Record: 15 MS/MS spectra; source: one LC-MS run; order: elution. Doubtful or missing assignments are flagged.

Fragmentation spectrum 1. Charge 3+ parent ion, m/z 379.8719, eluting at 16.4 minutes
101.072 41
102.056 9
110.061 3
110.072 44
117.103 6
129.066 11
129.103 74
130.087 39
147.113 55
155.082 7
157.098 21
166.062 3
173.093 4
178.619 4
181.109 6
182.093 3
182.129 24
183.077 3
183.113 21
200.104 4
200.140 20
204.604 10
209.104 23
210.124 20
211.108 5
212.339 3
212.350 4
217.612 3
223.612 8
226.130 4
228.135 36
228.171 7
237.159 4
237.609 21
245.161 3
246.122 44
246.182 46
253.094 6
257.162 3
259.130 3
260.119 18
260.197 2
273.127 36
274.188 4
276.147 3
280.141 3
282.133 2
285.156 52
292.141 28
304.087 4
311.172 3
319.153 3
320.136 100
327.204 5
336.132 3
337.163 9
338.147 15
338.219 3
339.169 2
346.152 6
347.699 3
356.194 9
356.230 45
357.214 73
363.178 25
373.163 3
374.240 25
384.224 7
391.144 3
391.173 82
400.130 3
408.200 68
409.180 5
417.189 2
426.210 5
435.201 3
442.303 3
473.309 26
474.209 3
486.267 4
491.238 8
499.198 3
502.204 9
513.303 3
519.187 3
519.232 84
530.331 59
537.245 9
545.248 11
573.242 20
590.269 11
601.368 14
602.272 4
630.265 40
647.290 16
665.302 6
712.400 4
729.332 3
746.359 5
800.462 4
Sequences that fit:
1. EAHAQAGVQVK: 99%
Explained intensity: 72%
Taxon: Homo sapiens
Fragment ions:
b3-H2O 320.14
b5-H2O 519.23
b4-H2O 391.17
y1-H2O 129.10
y3-NH3 357.21
internal AHAQ 408.20
y5 530.33
y1 147.11
internal GVQ 285.16
y2 246.18
y3-H2O 356.23
imm(H) 110.07
imm(Q) 101.07
y1-NH3 130.09
internal VQ 228.14
y4 473.31
y3 374.24
internal AH 209.10
internal GV 157.10
internal VQ-CO 200.14
b5-H2O 2+ 260.12
b7-H2O 647.29
b3 338.15
y6 601.37
b6-H2O 590.27
internal AG 129.07
b5 537.25
a1 102.06
internal HAQ 337.16
internal QAGV 356.19
internal GVQV 384.22
y2-H2O 228.17
b7 665.30
internal AH-CO 181.11
b4 409.18
internal VQV 327.20
b8-H2O 746.36
internal AQ 200.10
y8 800.46
y7-NH3 712.40
y4 2+ 237.16
a2 173.09
internal AHA 280.14
b2-H2O 183.08
y5-NH3 513.30

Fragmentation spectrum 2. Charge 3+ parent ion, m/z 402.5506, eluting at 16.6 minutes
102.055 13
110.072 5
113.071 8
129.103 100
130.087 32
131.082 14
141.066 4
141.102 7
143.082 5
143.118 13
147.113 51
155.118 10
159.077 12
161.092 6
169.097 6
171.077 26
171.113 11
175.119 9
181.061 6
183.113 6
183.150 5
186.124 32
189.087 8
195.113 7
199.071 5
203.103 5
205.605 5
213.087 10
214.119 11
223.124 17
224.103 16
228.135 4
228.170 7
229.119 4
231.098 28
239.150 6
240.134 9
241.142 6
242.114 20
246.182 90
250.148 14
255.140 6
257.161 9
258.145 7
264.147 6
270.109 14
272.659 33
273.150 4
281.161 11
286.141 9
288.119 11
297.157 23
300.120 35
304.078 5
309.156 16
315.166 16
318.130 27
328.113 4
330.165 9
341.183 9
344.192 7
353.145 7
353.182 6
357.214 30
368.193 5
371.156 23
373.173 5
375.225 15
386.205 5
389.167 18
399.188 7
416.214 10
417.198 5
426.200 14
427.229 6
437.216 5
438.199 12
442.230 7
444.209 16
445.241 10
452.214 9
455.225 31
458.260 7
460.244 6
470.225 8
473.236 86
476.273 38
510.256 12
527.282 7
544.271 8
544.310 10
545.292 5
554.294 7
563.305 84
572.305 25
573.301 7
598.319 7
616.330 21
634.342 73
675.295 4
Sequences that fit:
1. GKESAVASTEVK: 98%
Explained intensity: 70%
Taxon: Homo sapiens
Fragment ions:
y1-H2O 129.10
y2 246.18
b5 473.24
y5 563.31
y6 634.34
y1 147.11
y4 476.27
internal STE-H2O 300.12
b2 186.12
y1-NH3 130.09
b5-H2O 455.23
y3-H2O 357.21
internal TE 231.10
internal STE 318.13
internal ST-H2O 171.08
b6 572.31
b3-H2O 297.16
y6-H2O 616.33
internal ASTE 389.17
b3 315.17
y3 375.23
internal SA-CO 131.08
internal ESA-H2O 270.11
imm(E) 102.06
internal AV-CO 143.12
internal SA 159.08
internal AV 171.11
internal ESA 288.12
internal TE-H2O 213.09
a5 445.24
a6 544.31
b9 2+ 416.21
internal KE-H2O 240.13
internal TEV 330.17
internal ST 189.09
b6-H2O 554.29
y2-H2O 228.17
internal KE 258.15
y4-H2O 458.26
internal ST-CO 161.09
b2-NH3 169.10
internal STEV 417.20
internal TE-CO 203.10
y5-H2O 545.29
internal EV 229.12
internal SA-H2O 141.07
y5-H2O 2+ 273.15

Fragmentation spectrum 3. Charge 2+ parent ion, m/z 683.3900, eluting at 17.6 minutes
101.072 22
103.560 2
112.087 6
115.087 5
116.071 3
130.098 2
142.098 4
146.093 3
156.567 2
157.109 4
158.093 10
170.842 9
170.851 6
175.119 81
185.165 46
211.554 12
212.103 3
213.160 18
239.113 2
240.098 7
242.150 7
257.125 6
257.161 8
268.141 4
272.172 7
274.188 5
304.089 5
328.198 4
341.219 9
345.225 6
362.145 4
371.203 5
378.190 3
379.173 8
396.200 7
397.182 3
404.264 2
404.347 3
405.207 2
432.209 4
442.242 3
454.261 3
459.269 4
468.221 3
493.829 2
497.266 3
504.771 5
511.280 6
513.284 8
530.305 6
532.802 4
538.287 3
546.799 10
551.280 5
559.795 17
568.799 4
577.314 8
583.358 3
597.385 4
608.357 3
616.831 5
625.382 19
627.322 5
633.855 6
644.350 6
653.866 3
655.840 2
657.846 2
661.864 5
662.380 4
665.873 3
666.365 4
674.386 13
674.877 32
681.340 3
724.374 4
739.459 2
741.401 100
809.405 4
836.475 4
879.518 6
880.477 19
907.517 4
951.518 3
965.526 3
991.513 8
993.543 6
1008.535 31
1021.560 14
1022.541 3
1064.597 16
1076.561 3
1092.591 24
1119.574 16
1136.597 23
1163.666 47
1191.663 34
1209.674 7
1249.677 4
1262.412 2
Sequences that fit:
1. VLQQRPNANAVR: 99%
Explained intensity: 76%
Taxon: Homo sapiens
Fragment ions:
y7 741.40
y1 175.12
a11 1163.67
a2 185.17
b11 1191.66
parent-NH3 2+ 674.88
y9-NH3 1008.54
b10 1092.59
y10-NH3 1136.60
imm(Q) 101.07
b5 625.38
y8-NH3 880.48
b2 213.16
a10 1064.60
b9 1021.56
parent-H2O 2+ 674.39
b10 2+ 546.80
y1-NH3 158.09
b3 341.22
y2-NH3 257.16
y10 2+ 577.31
y9 2+ 513.28
internal LQ 242.15
a8 879.52
y3 345.23
internal QQ 257.13
imm(R-NH3) 112.09
y11 2+ 633.86
b9 2+ 511.28
y5 530.31
y6 644.35
y7 2+ 371.20
y2 274.19
y9-NH3 2+ 504.77
y6-NH3 627.32
y10-NH3 2+ 568.80
y1-H2O 157.11
y3-NH3 328.20
a5 597.39
y11-NH3 1249.68
y4 459.27
b8 907.52
b7 836.48
y7-NH3 724.37
internal PNANA 468.22
b5-NH3 608.36
y4-NH3 442.24
internal PN 212.10
internal PNAN 397.18
b10-NH3 2+ 538.29
b8 2+ 454.26

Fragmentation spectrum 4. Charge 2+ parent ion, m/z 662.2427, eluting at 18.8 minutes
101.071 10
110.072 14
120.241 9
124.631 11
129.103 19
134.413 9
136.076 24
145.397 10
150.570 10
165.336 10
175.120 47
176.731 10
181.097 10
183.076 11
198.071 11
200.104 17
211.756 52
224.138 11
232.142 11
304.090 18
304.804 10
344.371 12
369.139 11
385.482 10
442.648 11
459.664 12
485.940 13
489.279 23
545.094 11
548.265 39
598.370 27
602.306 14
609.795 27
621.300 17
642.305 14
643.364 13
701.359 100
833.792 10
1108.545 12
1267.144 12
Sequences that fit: no reliable match

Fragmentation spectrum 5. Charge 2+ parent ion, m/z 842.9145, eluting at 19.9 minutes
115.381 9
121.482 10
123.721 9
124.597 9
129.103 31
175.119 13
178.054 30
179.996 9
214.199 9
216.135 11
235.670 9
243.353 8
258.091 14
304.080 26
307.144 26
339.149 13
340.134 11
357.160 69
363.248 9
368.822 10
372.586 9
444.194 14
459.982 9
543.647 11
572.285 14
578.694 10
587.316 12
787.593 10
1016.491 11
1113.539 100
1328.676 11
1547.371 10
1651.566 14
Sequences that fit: no reliable match

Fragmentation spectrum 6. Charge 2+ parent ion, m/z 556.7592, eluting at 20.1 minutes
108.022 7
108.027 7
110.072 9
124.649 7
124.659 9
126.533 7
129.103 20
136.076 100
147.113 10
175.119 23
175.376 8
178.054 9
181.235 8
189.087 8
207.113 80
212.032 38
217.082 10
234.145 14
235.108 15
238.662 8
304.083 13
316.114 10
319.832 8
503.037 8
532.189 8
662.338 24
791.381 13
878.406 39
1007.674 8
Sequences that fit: not identified

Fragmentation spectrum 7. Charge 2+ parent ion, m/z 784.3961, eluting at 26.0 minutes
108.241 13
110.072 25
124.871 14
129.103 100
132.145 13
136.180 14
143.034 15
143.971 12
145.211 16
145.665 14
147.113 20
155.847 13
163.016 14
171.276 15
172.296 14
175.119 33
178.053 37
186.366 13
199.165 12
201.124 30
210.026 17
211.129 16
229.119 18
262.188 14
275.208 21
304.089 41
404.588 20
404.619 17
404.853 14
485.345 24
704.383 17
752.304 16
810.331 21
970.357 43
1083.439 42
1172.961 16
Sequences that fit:
1. DLEEDHAC(+57.02)IPIKK: 80%
Fragment ions:
y1-H2O 129.10
b8 970.36
b9 1083.44
a2 201.12
imm(H) 110.07
y4 485.35
y2 275.21
b7 810.33
y1 147.11
b2 229.12

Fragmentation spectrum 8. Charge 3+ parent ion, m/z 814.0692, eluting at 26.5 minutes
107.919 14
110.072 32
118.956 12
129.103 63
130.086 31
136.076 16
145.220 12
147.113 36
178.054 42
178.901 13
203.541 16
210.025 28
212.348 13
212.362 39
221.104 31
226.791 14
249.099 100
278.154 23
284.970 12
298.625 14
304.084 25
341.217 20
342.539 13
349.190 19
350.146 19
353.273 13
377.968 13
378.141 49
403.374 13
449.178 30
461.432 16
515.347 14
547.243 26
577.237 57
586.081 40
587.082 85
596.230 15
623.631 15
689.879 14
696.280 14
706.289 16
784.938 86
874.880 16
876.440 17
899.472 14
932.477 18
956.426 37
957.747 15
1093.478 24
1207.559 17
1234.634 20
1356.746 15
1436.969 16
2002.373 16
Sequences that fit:
1. (-17.03)-QHEAQLHEHIKQQQEMLAMK: 99%
Explained intensity: 44%
Taxon: Homo sapiens
Fragment ions:
b2 249.10
y1-H2O 129.10
b5 577.24
b3 378.14
b8 956.43
y1 147.11
imm(H) 110.07
a2 221.10
y1-NH3 130.09
b4 449.18
b9 2+ 547.24
b9 1093.48
y2 278.15
y10 1234.63
a3 350.15
y3 349.19
y15 2+ 932.48

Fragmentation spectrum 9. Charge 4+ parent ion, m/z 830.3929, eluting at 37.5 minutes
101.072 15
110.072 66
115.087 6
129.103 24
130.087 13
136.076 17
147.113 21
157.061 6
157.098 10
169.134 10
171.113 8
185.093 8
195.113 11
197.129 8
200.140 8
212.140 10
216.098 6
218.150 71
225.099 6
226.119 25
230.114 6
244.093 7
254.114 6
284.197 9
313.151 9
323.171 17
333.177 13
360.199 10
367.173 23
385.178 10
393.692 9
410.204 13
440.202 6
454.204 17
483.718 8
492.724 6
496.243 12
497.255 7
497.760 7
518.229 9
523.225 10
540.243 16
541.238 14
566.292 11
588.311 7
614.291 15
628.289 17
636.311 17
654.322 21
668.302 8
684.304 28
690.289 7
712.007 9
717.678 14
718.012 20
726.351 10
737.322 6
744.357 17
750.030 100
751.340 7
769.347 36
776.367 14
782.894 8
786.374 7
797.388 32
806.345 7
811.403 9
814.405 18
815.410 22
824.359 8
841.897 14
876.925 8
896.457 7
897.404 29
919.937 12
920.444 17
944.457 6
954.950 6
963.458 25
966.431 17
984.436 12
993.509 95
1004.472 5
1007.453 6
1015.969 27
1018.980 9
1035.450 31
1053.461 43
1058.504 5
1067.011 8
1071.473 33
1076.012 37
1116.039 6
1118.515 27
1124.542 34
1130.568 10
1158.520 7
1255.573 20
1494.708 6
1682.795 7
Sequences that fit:
1. TQHSSLDQSSPPQSGVSTSYNHPVLGMYDAK: 99%
Explained intensity: 75%
Taxon: Homo sapiens
Fragment ions:
y21 3+ 750.03
y9 993.51
y2 218.15
imm(H) 110.07
b10-H2O 1053.46
y20 2+ 1076.01
b7 769.35
y21 2+ 1124.54
b10 1071.47
y7 797.39
b8 897.40
y6 684.30
y18 2+ 963.46
internal PQ 226.12
y1-H2O 129.10
b3 367.17
b6 654.32
y1 147.11
y20 3+ 13C 718.01
b4 454.20
b9-H2O 966.43
b6-H2O 636.31
internal PPQ 323.17
imm(Y) 136.08
y17 2+ 13C 920.44
imm(Q) 101.07
y11-NH3 2+ 614.29
b5 541.24
y15 2+ 841.90
y20 3+ 717.68
internal SPPQ 410.20
y1-NH3 130.09
y3 333.18
y4 496.24
y17 2+ 919.94
b9 984.44
internal PPQSGV 566.29
internal PP 195.11
y10 1130.57
internal GV 157.10
b7 2+ 385.18
b5-H2O 523.23
internal PV-CO 169.13
internal PQS 313.15
y19-NH3 2+ 1018.98
y20-H2O 2+ 1067.01
internal LG 171.11
b9-H2O 2+ 483.72
y2-H2O 200.14
internal SP 185.09
internal PV 197.13
y8 896.46
b7-H2O 751.34
y9 2+ 13C 497.76
y15 1682.80
y9 2+ 497.26
internal DQ 244.09
b2 230.11
internal HS 225.10
b8-H2O 2+ 440.20
b9 2+ 492.72
y13 1494.71
internal QS 216.10
y18-NH3 2+ 954.95

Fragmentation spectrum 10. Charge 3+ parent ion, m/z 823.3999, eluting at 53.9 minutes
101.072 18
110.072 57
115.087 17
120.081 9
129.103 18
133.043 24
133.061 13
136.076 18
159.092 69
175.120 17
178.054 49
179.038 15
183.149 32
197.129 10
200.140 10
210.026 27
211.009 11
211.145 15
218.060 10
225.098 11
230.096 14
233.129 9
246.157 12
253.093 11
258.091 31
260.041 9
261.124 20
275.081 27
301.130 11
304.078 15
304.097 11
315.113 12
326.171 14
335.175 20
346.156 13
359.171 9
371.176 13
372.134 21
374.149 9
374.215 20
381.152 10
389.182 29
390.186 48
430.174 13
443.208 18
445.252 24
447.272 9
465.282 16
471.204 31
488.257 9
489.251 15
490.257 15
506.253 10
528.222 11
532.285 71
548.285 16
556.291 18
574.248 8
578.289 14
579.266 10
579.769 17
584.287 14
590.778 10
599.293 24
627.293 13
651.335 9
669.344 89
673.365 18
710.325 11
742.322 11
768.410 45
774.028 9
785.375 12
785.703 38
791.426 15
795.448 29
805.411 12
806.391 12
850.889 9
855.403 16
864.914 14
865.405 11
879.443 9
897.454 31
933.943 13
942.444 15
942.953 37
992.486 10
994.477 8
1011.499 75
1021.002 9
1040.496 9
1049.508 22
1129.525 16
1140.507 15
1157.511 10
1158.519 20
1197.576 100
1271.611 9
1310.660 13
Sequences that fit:
1. LPC(+57.02)GGVGVDSDTIWNEVHSAGAAR: 90%
Explained intensity: 64%
Taxon: Homo sapiens
Fragment ions:
y11 1197.58
y7 669.34
y10 1011.50
y6 532.29
imm(W) 159.09
imm(H) 110.07
y8 768.41
y23 3+ 785.70
y18 2+ 942.95
a2 183.15
internal PC(+57.02)GGV 471.20
y9 897.45
internal PC(+57.02) 258.09
internal C(+57.02)GG 275.08
y5 445.25
y11 2+ 599.29
imm(C(cam)) 133.04
y21 2+ 1049.51
internal PC(+57.02)GG 372.13
y4 374.22
b12 1158.52
y7 2+ 335.18
a6 556.29
y1 175.12
y22 2+ 1129.53
b9 855.40
b12-H2O 1140.51
b2 211.15
b10 942.44
y7-H2O 2+ 326.17
b6 584.29
y16 2+ 864.91
internal PC(+57.02)-CO 230.10
b3 371.18
y12 1310.66
y18-H2O 2+ 933.94
internal WNE 430.17
y2 246.16
internal PC(+57.02)G 315.11
internal HS 225.10
internal PC(+57.02)GGVG 528.22
internal WN 301.13
y19 2+ 992.49
internal C(+57.02)G 218.06
y10 2+ 506.25
y11-NH3 2+ 590.78
y7-H2O 651.34
y21-H2O 2+ 1040.50
y20 2+ 1021.00
b13 1271.61
internal C(+57.02)GGV 374.15
y9-H2O 879.44
y10-NH3 994.48

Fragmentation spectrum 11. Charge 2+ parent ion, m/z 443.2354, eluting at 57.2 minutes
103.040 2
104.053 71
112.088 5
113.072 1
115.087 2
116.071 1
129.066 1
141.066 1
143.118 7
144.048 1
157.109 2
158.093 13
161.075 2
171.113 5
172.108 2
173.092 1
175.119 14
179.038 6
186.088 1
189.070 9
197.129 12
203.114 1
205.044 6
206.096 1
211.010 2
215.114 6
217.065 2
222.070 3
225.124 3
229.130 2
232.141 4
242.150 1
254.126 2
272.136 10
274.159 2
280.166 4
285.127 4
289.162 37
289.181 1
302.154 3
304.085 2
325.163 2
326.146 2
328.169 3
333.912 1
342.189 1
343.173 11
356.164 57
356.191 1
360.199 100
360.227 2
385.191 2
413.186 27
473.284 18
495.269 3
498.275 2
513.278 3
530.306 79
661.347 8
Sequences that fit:
1. (-17.03)-QLMGLAGGR: 99%
Explained intensity: 89%
Taxon: Homo sapiens
Fragment ions:
y4 360.20
y6 530.31
imm(M) 104.05
b3 356.16
y3 289.16
b4 413.19
y5 473.28
y1 175.12
y1-NH3 158.09
a2 197.13
y4-NH3 343.17
y3-NH3 272.14
internal MG 189.07
y7 661.35
internal GL-CO 143.12
y2-NH3 215.11
internal GL 171.11
imm(R-NH3) 112.09
y2 232.14
internal LMG 302.15
a3 328.17
b2 225.12
y6-NH3 513.28
a4 385.19
internal MG-CO 161.08
y1-H2O 157.11
internal AG 129.07
internal GLA 242.15
y4-H2O 342.19
internal AGG 186.09

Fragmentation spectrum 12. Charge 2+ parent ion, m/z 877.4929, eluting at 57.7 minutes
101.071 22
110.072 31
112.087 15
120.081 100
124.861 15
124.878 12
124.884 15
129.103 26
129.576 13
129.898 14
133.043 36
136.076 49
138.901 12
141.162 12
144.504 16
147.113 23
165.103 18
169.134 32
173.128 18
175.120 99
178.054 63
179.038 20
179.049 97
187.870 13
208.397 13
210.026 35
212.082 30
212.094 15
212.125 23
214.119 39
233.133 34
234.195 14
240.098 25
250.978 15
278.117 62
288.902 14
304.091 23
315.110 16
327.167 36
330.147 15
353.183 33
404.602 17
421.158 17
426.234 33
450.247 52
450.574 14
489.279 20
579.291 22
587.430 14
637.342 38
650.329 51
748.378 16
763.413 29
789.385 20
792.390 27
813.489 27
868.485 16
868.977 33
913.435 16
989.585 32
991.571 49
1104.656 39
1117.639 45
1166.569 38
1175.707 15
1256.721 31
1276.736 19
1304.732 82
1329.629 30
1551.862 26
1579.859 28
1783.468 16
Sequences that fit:
1. (-17.03)-QQIQRQILIAEFQR: 99%
Explained intensity: 43%
Taxon: Homo sapiens
Fragment ions:
imm(F) 120.08
y1 175.12
b11 1304.73
y3 450.25
y5 650.33
b8 991.57
y9 1117.64
b9 1104.66
b5 637.34
parent-NH3 2+ 868.98
b3 353.18
y8 989.59
y10-NH3 1256.72
y6 763.41
b13 1579.86
a13 1551.86
b2 240.10
y4 579.29
imm(Q) 101.07
a11 1276.74
b6-NH3 748.38
parent-H2O 2+ 868.49
b10 1175.71
imm(R-NH3) 112.09

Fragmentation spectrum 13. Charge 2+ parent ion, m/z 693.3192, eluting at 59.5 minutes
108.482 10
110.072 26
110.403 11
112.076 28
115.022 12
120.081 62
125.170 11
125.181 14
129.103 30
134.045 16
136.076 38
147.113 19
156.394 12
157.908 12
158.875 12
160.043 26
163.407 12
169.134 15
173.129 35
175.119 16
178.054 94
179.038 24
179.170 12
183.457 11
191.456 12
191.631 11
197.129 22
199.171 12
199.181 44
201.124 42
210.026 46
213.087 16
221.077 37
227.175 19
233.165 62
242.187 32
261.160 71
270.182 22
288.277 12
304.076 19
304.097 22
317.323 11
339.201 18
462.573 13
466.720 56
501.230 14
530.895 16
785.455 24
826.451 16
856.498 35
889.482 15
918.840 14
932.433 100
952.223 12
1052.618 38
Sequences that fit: unassigned

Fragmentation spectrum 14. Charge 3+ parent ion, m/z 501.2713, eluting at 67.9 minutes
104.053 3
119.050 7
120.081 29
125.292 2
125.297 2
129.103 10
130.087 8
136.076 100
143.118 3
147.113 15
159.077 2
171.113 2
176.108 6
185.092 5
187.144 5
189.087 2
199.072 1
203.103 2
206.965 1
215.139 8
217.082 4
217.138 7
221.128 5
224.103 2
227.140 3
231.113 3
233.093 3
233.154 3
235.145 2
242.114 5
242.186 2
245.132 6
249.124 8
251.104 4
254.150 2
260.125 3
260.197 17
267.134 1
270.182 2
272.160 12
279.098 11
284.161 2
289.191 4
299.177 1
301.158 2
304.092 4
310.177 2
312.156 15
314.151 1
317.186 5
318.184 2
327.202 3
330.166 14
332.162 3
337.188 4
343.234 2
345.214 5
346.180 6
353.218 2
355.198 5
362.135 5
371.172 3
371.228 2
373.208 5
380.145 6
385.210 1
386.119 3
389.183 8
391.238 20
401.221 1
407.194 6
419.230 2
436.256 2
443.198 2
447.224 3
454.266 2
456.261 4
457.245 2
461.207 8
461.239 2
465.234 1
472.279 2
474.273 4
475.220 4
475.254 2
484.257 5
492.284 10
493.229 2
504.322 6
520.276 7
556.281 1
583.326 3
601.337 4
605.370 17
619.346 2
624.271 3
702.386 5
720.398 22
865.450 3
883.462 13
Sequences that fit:
1. FTTGLVYDTLMLK: 99%
Explained intensity: 79%
Taxon: Homo sapiens
Fragment ions:
imm(Y) 136.08
imm(F) 120.08
y6 720.40
y3 391.24
y5 605.37
y2 260.20
y1 147.11
internal DTL-H2O 312.16
internal DTL 330.17
y7 883.46
internal TGL 272.16
internal YD 279.10
y1-H2O 129.10
a5 492.28
internal TL 215.14
b4-H2O 389.18
y1-NH3 130.09
internal DTLM 461.21
b2 249.12
b5 520.28
internal LM-CO 217.14
y4 504.32
internal TLM 346.18
b4 407.19
internal YDT 380.15
internal LM 245.13
internal YDT-H2O 362.14
a2 221.13
internal TTGL 373.21
y6-H2O 702.39
internal TTG-H2O 242.11
internal TL-CO 187.14
internal TT-H2O 185.09
internal DT 217.08
internal YD-CO 251.10
b6-H2O 601.34
y7-H2O 865.45
b2-H2O 231.11
internal GL-CO 143.12
imm(M) 104.05
internal TTG 260.13
b3-H2O 332.16
internal YDTL 493.23
internal GLV 270.18
b6 619.35
internal GL 171.11
internal TG 159.08
internal TGLV 371.23
internal TGL-H2O 254.15
y2-H2O 242.19
internal DT-CO 189.09
internal TT 203.10
internal DT-H2O 199.07

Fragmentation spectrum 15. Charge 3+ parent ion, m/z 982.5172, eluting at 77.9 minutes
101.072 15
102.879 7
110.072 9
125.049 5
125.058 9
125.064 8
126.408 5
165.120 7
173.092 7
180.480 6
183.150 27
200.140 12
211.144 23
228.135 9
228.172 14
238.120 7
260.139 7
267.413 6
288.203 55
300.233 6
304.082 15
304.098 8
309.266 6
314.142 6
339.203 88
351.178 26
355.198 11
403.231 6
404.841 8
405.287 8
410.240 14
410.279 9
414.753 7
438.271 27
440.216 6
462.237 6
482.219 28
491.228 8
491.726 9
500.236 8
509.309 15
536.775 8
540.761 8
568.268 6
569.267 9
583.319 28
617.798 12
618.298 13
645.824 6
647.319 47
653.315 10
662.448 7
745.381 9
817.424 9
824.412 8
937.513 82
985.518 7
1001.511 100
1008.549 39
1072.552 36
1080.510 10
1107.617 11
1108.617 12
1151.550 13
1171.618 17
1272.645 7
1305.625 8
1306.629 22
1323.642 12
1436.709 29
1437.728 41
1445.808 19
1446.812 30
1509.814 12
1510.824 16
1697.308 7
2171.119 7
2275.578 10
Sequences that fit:
1. VNHMPSTVDVATALPLQVAPSAVPM(+15.99)DLR: 99%
Explained intensity: 77%
Taxon: Homo sapiens
Fragment ions:
y9 1001.51
internal PLQ 339.20
y9-CH4SO 937.51
y2 288.20
y5 647.32
y10-CH4SO 1008.55
y10 1072.55
y14-CH4SO 13C 1446.81
b14 1436.71
y5-CH4SO 583.32
b4 482.22
internal LP-CO 183.15
internal PLQV 438.27
b3 351.18
internal LP 211.14
b13-NH3 1306.63
y14-CH4SO 1445.81
y11 1171.62
y14 13C 1510.82
imm(Q) 101.07
internal PLQVA 509.31
b12-NH3 2+ 618.30
b11 1151.55
b12-H2O 2+ 617.80
b13 1323.64
y14 1509.81
y11-CH4SO 13C 1108.62
internal QV-CO 200.14
internal VAPS 355.20
y11-CH4SO 1107.62
b13-H2O 2+ 653.32
b10 1080.51
y7 817.42
imm(H) 110.07
internal QV 228.14
b9 2+ 13C 491.73
b13-H2O 1305.63
b9 2+ 491.23
b10 2+ 540.76
internal PSTVD 500.24
y10 2+ 536.78
internal AT 173.09
y3 403.23

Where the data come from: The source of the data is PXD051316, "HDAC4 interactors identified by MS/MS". The sample is from Homo sapiens. The study investigates how HDAC4 forms a complex with HDAC1/HDAC2 to deacetylate H2BK120 and support homologous recombination DNA repair, and how HDAC4 degradation contributes to senescence. For interactor discovery, GFP-tagged HDAC4 was pulled down from leiomyosarcoma cell lysates with GFP-Trap beads (V5-Trap beads as control) and the co-purified proteins were identified by LC-MS/MS. Lysates of SK-LMS-1 cells expressing HDAC4-GFP pulled down with GFP-Trap magnetic agarose, eluted in Laemmli buffer, SDS-PAGE, in-gel trypsin digestion, nano UHPLC-MS/MS Top20 DDA, MaxQuant search. Enzyme used for proteolysis: trypsin. The fragmentation method was HCD.